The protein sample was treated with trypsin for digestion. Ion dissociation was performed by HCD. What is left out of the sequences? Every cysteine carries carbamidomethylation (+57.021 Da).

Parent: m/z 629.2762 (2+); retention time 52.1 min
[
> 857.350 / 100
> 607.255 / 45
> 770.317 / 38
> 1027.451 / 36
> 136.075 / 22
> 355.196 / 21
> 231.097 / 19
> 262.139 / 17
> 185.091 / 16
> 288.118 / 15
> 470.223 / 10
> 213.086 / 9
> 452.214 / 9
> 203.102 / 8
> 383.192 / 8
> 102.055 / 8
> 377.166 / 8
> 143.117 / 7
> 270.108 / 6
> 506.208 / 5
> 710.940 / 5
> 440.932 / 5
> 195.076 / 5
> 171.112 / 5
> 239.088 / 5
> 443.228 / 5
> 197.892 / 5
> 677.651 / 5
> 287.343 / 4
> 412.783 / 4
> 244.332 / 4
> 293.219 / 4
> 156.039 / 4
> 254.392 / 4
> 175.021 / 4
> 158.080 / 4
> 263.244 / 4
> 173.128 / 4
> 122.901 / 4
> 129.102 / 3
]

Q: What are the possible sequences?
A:
1) ETGLSYTEDDK [0.99]

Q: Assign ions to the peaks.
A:
262.139 y2
377.166 y3
506.208 y4
607.255 y5
770.317 y6
857.350 y7
1027.451 y9
231.097 b2
288.118 b3
129.102 y1-H2O
213.086 b2-H2O
270.108 b3-H2O
383.192 b4-H2O
470.223 b5-H2O
102.055 a1
203.102 a2
143.117 GL-CO internal
171.112 GL internal
136.075 immonium Y

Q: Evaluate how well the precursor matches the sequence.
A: Theory gives m/z 629.2777; the error is then -2.4 ppm.

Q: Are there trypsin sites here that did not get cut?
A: None were missed.

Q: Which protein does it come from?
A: Origin recognition complex subunit 1 (ORC1, Q13415), residues 298 to 308.

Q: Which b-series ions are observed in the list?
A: b2 and b3.